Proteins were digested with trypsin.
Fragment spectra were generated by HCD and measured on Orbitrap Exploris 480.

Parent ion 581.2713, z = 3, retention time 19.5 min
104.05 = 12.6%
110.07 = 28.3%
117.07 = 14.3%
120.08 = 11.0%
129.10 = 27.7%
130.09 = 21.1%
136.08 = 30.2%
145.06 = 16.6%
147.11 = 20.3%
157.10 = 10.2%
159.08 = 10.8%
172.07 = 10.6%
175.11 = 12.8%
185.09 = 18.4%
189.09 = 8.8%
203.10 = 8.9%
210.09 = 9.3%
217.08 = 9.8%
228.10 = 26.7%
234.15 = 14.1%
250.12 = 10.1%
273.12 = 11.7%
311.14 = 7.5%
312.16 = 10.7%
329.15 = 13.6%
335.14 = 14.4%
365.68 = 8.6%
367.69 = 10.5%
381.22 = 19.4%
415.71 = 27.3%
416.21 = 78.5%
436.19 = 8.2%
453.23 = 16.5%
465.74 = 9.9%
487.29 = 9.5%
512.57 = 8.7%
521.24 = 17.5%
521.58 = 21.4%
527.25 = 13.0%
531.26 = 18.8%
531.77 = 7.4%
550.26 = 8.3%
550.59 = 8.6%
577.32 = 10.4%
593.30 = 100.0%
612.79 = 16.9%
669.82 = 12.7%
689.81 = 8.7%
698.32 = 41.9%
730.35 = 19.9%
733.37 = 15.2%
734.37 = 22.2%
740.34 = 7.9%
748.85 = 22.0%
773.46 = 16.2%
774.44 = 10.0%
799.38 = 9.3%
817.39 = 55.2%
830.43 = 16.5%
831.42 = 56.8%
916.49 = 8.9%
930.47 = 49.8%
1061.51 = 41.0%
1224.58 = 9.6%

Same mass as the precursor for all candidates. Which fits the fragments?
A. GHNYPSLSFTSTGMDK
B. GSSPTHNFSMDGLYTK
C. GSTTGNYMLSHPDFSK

Choose C, GSTTGNYMLSHPDFSK.

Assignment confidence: 99%
Matched peaks:
m/z 593.30: y5
m/z 817.39: y7
m/z 930.47: y8
m/z 698.32: y12^2
m/z 1061.51: y9
m/z 136.08: imm. Y
m/z 110.07: imm. H
m/z 129.10: y1-H2O
m/z 228.10: b3-H2O
m/z 748.85: y13^2
m/z 130.09: y1-NH3
m/z 147.11: y1
m/z 730.35: y6
m/z 381.22: y3
m/z 531.26: y9^2
m/z 185.09: int TT-H2O
m/z 612.79: y10^2
m/z 145.06: b2
m/z 335.14: int GNY
m/z 117.07: a2
m/z 234.15: y2
m/z 329.15: b4-H2O
m/z 175.11: int TT-CO
m/z 669.82: y11^2
m/z 104.05: imm. M
m/z 273.12: int TGN
m/z 120.08: imm. F
m/z 159.08: int TG
m/z 172.07: int GN
m/z 465.74: y8^2
m/z 1224.58: y10
m/z 799.38: y14^2
m/z 203.10: int TT
m/z 189.09: int ST
m/z 689.81: y12-NH3^2
m/z 365.68: y6^2
m/z 436.19: int TGNY
m/z 740.34: y13-NH3^2